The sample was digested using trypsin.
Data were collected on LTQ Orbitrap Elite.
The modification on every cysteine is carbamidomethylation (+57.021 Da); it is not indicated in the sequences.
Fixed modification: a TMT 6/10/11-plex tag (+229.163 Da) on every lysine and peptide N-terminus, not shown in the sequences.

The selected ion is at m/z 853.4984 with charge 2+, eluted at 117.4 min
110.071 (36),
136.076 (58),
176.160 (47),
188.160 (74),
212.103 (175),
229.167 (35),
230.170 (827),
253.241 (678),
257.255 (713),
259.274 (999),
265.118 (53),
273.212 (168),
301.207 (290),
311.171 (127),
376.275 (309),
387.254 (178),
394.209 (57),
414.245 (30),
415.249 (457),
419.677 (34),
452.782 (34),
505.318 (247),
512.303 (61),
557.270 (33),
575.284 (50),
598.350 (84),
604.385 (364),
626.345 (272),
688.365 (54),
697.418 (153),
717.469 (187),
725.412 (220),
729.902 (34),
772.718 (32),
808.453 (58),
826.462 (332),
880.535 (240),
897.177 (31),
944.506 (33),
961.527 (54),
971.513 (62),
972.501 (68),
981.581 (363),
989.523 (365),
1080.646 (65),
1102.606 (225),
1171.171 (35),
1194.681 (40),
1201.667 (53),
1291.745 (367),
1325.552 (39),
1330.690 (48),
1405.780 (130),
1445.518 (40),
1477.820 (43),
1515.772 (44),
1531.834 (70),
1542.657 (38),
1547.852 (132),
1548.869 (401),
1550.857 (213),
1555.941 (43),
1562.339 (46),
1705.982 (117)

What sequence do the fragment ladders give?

The precursor, m/z 853.4984 with charge state 2+, has neutral mass 1704.982 Da.

y series from the C-terminal end, starting value H2O + H+ (19.018):
y1 376.275: +357.257 = K(+229.16)
y2 505.318: +129.043 = E
y3 604.385: +99.067 = V
y4 717.469: +113.084 = L/I
y5 880.535: +163.066 = Y
y6 981.581: +101.046 = T
y7 1080.646: +99.065 = V
y8 1194.681: +114.035 = N
y9 1291.745: +97.064 = P
y10 1405.780: +114.035 = N
From the last y ion to the intact peptide (MH+): 300.21 = A with the terminal +229.16

Reading the b ions from the N-terminus, with a proton (1.007) as the start:
b1 301.207: +300.200 = A with the terminal +229.16
b2 415.249: +114.042 = N
b3 512.303: +97.054 = P
b4 626.345: +114.042 = N
b5 725.412: +99.067 = V
b6 826.462: +101.050 = T
b7 989.523: +163.061 = Y
b8 1102.606: +113.083 = L/I
b9 1201.667: +99.061 = V
What is left from the last b ion to MH+ less water: 486.31 = a gap (could be E + K(+229.16), in either order)

The match is the peptide ANPNVTYIVEK. Its calculated mass is 1704.982 Da. Telling L from I takes more than these masses.

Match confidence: 0.99
Marked peaks: imm(Y) 136.076, int. NP 212.103, whole tag 230.170, int. TY 265.118, a1 273.212, b1 301.207, int. PNV 311.171, y1 376.275, a2 387.254, b2 415.249, y2 505.318, b3 512.303, int. PNVTY 575.284, a4 598.350, y3 604.385, b4 626.345, int. PNVTYI 688.365, a5 697.418, y4 717.469, b5 725.412, b6-H2O 808.453, b6 826.462, y5 880.535, a7 961.527, b7-H2O 971.513, b7-NH3 972.501, y6 981.581, b7 989.523, y7 1080.646, b8 1102.606, y8 1194.681, b9 1201.667, y9 1291.745, y10 1405.780, precursor 1705.982